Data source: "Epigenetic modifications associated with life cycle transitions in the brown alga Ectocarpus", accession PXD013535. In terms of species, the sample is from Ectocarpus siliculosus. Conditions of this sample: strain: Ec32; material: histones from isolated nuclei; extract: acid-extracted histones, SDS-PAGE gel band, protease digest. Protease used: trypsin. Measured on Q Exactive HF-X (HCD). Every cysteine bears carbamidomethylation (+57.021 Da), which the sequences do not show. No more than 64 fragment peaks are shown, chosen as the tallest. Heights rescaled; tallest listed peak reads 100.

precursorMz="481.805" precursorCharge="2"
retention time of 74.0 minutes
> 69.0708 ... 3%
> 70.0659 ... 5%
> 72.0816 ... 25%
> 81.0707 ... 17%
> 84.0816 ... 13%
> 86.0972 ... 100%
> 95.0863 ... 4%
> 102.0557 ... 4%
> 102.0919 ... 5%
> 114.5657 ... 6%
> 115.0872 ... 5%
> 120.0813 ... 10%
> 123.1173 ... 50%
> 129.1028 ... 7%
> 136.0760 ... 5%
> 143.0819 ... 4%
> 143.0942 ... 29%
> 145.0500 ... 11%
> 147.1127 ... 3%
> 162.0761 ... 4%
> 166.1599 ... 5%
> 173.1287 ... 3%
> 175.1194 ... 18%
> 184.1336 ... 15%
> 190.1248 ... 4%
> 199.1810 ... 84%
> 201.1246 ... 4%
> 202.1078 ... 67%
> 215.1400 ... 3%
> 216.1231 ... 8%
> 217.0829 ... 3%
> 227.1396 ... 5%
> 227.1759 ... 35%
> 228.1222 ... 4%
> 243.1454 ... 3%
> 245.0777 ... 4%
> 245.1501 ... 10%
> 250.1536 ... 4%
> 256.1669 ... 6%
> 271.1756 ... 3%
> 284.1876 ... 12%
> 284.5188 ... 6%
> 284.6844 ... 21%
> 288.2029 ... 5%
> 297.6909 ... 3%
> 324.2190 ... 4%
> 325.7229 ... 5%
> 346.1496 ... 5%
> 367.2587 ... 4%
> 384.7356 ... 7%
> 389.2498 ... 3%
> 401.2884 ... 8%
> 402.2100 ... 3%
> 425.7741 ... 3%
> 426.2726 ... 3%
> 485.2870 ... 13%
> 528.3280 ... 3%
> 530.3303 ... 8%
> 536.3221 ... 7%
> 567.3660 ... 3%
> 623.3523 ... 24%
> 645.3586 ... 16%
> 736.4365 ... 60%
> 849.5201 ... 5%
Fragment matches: 175.12 = y1 | 389.25 = y3 | 536.32 = y4 | 623.35 = y5 | 736.44 = y6 | 849.52 = y7 | 227.18 = b2 | 199.18 = a2 | 173.13 = int LS-CO | 201.12 = int LS | 215.14 = int LT | 86.10 = L/I immonium | 120.08 = F immonium
Peptide call: IILSFLTR [high, 95%]
PTMs: none
Chemical formula: C46H79N11O11
Matched intensity: 43%
Source protein: Uncharacterized protein (Esi_0041_0039, D8LMS5)
Neutral mass: 961.595 Da
Residues the ladder does not order: L6-T7